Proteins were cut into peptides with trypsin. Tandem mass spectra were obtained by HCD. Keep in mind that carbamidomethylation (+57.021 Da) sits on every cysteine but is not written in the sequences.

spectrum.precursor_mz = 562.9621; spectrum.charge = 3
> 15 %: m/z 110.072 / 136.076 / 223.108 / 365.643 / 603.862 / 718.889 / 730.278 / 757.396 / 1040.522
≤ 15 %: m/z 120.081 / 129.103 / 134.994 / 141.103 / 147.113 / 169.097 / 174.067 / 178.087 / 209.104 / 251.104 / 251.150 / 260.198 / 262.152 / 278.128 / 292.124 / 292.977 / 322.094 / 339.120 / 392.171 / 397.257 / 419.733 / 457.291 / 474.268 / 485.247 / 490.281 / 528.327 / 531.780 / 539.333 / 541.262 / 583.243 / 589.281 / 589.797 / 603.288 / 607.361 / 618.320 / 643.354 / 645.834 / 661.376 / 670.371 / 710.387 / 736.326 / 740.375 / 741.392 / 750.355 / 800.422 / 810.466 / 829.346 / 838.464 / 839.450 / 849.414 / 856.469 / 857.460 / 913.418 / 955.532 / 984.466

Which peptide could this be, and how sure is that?
1. SYDDVRIPAMAAHLK (0.99)

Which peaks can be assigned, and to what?
immonium H = 110.072; y1-18 = 129.103; immonium Y = 136.076; internal PA-28 = 141.103; y1 = 147.113; internal PA = 169.097; internal AH = 209.104; a2 = 223.108; b2 = 251.104; internal HL = 251.150; y2 = 260.198; y3 = 397.257; y8^2 = 419.733; y5 = 539.333; y11^2 = 603.862; y12^2 = 661.376; y6 = 670.371; y13^2 = 718.889; b6 = 736.326; y14^2 = 800.422; y8 = 838.464; b7 = 849.414